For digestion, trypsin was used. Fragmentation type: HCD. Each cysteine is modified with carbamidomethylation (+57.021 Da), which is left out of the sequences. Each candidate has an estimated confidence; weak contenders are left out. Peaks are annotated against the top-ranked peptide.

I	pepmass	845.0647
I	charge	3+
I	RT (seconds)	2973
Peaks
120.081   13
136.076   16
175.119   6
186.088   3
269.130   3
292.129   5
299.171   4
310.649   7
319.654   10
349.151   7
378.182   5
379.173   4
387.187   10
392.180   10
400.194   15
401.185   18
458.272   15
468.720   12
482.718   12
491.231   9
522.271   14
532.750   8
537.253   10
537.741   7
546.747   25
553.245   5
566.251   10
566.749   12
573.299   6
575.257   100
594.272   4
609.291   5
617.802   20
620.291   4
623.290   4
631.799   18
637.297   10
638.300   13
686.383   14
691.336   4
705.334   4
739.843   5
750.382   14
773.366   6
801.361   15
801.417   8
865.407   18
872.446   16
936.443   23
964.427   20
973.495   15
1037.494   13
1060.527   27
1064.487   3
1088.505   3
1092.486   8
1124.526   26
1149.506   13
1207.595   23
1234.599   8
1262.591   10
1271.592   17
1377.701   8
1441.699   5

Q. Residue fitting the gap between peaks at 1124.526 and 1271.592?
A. The separation is 147.066, consistent with phenylalanine (F) at residue mass 147.068.

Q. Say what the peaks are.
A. 175.119 is y1, 522.271 is y4, 637.297 is y5, 750.382 is y6, 865.407 is y7, 936.443 is y8, 1037.494 is y9, 1124.526 is y10, 1271.592 is y11, 1441.699 is y13, 400.194 is b3, 537.253 is b4, 269.130 is b4(2+), 638.300 is b5, 319.654 is b5(2+), 801.361 is b6, 401.185 is b6(2+), 964.427 is b7, 482.718 is b7(2+), 1092.486 is b8, 546.747 is b8(2+), 1149.506 is b9, 575.257 is b9(2+), 1262.591 is b10, 631.799 is b10(2+), 705.334 is b11(2+), 458.272 is y4-64, 573.299 is y5-64, 686.383 is y6-64, 872.446 is y8-64, 973.495 is y9-64, 1060.527 is y10-64, 1207.595 is y11-64, 1377.701 is y13-64, 620.291 is b5-18, 310.649 is b5-18(2+), 392.180 is b6-18(2+), 537.741 is b8-18(2+), 566.251 is b9-18(2+), 566.749 is b9-17(2+), 623.290 is b10-17(2+), 739.843 is b12-18(2+), 773.366 is a6, 1064.487 is a8, 1234.599 is a10, 186.088 is internal QG, 292.129 is internal YQ, 299.171 is internal QGL, 349.151 is internal YQG, 120.081 is imm(F), 136.076 is imm(Y)

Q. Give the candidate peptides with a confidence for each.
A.
- RQDHTYYQGLFSTADLDSM[+15.9949]LR, probability 0.99